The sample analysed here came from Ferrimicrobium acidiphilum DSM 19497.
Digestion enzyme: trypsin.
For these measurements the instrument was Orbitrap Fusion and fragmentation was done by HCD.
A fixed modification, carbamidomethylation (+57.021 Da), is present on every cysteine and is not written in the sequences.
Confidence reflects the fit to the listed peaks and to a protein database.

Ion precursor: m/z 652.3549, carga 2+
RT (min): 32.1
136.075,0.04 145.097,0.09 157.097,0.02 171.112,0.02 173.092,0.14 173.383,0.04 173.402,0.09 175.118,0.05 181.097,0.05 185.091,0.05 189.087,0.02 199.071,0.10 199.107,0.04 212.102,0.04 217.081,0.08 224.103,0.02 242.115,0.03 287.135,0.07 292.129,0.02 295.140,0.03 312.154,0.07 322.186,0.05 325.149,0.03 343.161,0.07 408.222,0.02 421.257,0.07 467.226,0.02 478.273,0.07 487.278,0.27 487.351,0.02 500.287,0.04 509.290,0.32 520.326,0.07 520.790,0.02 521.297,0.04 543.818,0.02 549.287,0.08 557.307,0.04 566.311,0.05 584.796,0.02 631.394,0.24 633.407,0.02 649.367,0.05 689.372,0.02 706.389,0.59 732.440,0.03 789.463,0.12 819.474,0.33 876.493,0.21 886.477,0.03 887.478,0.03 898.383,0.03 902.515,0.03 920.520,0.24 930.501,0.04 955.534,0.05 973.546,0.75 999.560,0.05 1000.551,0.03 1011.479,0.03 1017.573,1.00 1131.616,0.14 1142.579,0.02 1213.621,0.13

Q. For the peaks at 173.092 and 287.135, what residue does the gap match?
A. Here the gap is 114.043, a match for asparagine (N) with its residue mass of 114.043.

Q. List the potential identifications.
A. TANPTLGEVVFR (very strong)

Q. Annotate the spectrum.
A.
- a2, 145.10
- internal-LG, 171.11
- b2, 173.09
- y1, 175.12
- internal-PT-18, 181.10
- internal-PT, 199.11
- internal-NP, 212.10
- b3, 287.14
- y2, 322.19
- y3, 421.26
- b5-18, 467.23
- y9-18^2+, 500.29
- y9^2+, 509.29
- y4, 520.33
- y10-18^2+, 557.31
- y10^2+, 566.31
- y5, 649.37
- y6, 706.39
- y7, 819.47
- y8-18, 902.52
- y8, 920.52
- y9-18, 999.56
- y9-17, 1000.55
- y9, 1017.57
- y10, 1131.62

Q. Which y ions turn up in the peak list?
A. y1, y2, y3, y4, y5, y6, y7, y8, y9 and y10.

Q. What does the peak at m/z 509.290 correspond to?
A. m/z 509.290 is labelled y9^2+, which refers to the last 9 residues (PTLGEVVFR), charge 2+.